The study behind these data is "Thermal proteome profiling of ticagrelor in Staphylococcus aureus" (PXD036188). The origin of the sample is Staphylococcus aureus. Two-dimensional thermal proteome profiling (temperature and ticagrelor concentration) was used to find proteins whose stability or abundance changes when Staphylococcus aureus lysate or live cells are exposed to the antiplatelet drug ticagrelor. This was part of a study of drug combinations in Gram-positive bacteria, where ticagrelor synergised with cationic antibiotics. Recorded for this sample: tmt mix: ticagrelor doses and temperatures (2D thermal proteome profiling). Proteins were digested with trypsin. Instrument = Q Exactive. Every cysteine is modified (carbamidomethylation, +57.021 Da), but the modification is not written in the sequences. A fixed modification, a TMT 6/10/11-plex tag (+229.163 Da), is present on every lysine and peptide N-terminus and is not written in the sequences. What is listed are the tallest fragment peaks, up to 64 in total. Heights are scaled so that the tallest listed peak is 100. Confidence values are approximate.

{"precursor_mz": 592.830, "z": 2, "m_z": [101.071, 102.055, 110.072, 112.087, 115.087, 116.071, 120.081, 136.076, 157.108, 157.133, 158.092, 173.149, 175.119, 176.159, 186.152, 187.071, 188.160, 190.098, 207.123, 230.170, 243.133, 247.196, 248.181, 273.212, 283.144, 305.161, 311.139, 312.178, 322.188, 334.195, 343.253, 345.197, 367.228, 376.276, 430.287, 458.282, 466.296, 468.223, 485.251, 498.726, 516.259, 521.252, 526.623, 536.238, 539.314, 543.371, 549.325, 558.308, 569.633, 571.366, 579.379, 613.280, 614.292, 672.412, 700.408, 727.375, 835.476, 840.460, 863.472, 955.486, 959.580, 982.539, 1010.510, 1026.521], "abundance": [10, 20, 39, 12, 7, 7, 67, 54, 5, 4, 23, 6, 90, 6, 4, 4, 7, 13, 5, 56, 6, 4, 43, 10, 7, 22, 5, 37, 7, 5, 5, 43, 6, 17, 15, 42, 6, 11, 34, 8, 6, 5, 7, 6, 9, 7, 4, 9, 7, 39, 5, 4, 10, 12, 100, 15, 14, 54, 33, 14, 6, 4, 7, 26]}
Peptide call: DIIEYFR (very likely, 85%) or anything else (long shot, 15%)
Formula: C53[13C]4H86N11[15N]O15
Monoisotopic mass: 1183.6440 Da
Explained intensity: 68%
Backbone bonds with an ion: 6 of 6
Residues the ladder does not order: none
Fragment matches: b4 = 700.408, y1 = 175.119, F immonium = 120.081, cleaved tag = 230.170, Y immonium = 136.076, y6 = 840.460, b1 = 345.197, b2 = 458.282, b3 = 571.366, y3 = 485.251, b5 = 863.472, y1-NH3 = 158.092, y2-NH3 = 305.161, E immonium = 102.055, a2 = 430.287, y5 = 727.375, a5 = 835.476, a4 = 672.412, R-NH3 immonium = 112.087, y3-NH3 = 468.223, y4 = 614.292, internal YF-CO = 283.144, y2 = 322.188, a3 = 543.371, internal IE = 243.133, internal YF = 311.139, y1-H2O = 157.108